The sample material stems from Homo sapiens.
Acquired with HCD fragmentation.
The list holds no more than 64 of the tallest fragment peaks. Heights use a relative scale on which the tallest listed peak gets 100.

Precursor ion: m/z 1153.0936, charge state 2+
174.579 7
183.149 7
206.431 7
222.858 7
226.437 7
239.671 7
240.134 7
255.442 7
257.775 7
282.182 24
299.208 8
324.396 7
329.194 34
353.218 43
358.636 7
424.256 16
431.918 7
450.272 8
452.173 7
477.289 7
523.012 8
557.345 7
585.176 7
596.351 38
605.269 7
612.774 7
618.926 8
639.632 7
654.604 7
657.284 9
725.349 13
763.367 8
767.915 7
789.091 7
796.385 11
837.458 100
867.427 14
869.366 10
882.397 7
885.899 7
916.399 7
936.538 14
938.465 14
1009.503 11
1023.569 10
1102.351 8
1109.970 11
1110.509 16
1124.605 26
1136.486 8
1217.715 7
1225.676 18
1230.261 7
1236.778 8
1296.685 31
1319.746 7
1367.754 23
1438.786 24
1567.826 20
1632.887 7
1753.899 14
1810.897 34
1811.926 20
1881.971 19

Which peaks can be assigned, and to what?
329.19 = y3 +PGR | 596.35 = y6 +PGL | 837.46 = y9 +PGS | 936.54 = y10 +V | 1023.57 = y11 +S | 1124.61 = y12 +T | 1225.68 = y13 +T | 1296.69 = y14 +A | 1367.75 = y15 +A | 1438.79 = y16 +A | 1567.83 = y17 +E | 1753.90 = y19 +GE | 1810.90 = y20 +G | 1881.97 = y21 +A | 240.13 = b3 +AAP | 353.22 = b4 +L | 424.26 = b5 +A | 867.43 = b10 | 938.47 = b11 +A | 1009.50 = b12 +A | 477.29 = b6-H2O | 282.18 = int APL

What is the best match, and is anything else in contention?
AAPLAAGGEEAAATTSVPGSPGLPGR (prob. 0.99)

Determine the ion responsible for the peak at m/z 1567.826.
Peak m/z 1567.826 -> y17: the last 17 residues (EAAATTSVPGSPGLPGR), charge 1+.

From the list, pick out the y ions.
y3, y6, y9, y10, y11, y12, y13, y14, y15, y16, y17, y19, y20 and y21.

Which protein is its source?
Leucine-rich repeat and calponin homology domain-containing protein 4 (LRCH4, O75427), residues 6 to 31.